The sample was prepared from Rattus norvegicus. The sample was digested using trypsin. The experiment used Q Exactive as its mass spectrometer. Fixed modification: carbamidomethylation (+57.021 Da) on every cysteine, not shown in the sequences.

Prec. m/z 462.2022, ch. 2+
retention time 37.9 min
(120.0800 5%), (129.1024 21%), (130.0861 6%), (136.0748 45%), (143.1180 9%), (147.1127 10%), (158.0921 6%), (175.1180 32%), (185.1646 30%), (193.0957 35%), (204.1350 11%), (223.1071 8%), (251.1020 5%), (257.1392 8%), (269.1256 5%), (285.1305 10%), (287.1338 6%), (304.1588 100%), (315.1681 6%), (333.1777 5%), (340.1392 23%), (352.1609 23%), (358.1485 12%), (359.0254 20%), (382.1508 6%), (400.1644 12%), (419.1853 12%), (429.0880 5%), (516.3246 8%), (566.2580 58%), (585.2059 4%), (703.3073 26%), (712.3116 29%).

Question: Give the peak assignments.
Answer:
* 175.1180 = y1
* 304.1588 = y2
* 419.1853 = y3
* 566.2580 = y4
* 703.3073 = y5
* 352.1609 = y5^2
* 358.1485 = b3
* 158.0921 = y1-NH3
* 287.1338 = y2-NH3
* 340.1392 = b3-H2O
* 193.0957 = a2
* 257.1392 = int HF-CO
* 285.1305 = int HF
* 120.0800 = F immonium
* 136.0748 = Y immonium

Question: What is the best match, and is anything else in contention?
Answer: {"GYHFDER": 0.99}